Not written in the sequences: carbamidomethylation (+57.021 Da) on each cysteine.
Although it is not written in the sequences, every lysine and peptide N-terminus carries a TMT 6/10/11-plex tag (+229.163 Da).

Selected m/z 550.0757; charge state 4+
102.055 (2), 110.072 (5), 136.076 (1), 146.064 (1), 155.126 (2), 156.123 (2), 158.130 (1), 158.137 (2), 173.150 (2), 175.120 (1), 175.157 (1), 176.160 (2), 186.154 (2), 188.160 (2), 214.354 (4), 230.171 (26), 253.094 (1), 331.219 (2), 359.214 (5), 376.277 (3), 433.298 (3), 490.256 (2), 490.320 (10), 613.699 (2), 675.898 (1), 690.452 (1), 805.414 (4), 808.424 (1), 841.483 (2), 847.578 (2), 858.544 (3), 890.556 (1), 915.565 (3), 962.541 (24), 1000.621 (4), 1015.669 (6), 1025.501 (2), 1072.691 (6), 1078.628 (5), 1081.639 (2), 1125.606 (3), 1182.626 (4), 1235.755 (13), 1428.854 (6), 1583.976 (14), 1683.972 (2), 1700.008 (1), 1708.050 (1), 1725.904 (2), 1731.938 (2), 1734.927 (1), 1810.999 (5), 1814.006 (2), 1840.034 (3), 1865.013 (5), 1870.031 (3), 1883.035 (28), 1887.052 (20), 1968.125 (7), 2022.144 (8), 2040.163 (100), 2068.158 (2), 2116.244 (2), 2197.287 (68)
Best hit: EMKDYGPAKGGK (0.99)
Mods: only the fixed ones; Elemental formula: C87[13C]16H169N19[15N]4O26S; Mass error: -0.5 ppm; Explained intensity: 41%; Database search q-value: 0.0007; Precursor neutral mass: 2196.274 Da; Stretches of unproven order: P7-A8
Marked peaks:
y1 376.28
y2 433.30
y3 490.32
y4 847.58
y6 1015.67
y7 1072.69
y8 1235.76
y9^2 675.90
y10 1708.05
y11^3 613.70
b1 359.21
b2 490.26
b4 962.54
b5 1125.61
b6 1182.63
a1 331.22
parent 2197.29
immonium E 102.06
immonium Y 136.08
whole tag 230.17

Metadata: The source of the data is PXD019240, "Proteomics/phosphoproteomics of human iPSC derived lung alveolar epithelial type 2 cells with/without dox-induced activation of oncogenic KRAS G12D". Organism of origin: Homo sapiens. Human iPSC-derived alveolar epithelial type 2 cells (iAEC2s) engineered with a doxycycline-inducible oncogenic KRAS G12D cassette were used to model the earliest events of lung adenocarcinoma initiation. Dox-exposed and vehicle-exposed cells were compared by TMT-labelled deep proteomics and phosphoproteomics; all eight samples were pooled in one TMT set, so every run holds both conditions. Sample details: strain: iPSC line with NKX2-1 GFP and SFTPC tdTomato reporters; material: iPSC-derived alveolar epithelial type 2 cells; genotype: doxycycline-inducible KRAS G12D in AAVS1; extract: whole proteome; tmt mix: doxycycline vs vehicle. The protease used was trypsin. Data were collected on Q Exactive HF-X. Fragment m/z values are singly charged equivalents where a charge could be assigned, and as recorded otherwise.